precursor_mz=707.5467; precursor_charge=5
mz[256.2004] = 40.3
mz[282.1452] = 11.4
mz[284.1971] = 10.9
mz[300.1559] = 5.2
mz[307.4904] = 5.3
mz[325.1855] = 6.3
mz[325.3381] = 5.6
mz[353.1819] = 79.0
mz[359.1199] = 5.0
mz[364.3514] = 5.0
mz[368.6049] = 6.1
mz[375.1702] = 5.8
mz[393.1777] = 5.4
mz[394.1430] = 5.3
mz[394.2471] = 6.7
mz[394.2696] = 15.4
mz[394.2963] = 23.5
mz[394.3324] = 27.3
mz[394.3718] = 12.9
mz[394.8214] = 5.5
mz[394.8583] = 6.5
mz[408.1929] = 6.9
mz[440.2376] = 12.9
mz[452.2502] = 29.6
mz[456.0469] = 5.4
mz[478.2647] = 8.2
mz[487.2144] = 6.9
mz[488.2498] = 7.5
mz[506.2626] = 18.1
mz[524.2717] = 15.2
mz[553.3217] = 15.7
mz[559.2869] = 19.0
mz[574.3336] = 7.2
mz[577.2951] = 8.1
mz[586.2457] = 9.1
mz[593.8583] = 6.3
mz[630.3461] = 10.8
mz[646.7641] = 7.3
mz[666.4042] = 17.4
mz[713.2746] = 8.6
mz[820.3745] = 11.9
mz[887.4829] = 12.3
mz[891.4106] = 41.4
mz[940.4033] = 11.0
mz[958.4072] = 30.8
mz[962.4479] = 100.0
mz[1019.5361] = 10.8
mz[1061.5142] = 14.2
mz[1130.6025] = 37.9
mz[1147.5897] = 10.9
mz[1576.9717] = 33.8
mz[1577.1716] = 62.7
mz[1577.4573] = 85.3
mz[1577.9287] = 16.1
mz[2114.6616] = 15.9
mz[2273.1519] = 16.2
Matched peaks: 958.4072 = b9; 666.4042 = y5; 553.3217 = y4; 440.2376 = y3; 940.4033 = b9-H2O; 1147.5897 = y9; 1019.5361 = y8; 713.2746 = b7-NH3
Leading candidate: GSLDDQNIDLSPTTIGNEEIHHQSEHLIQHR
Estimated confidence: toss-up, 60%

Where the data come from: Organism(s): Schistosoma mansoni. The sample: material: esophageal fragment; time: adult, 45 days after mouse infection. Digested with trypsin.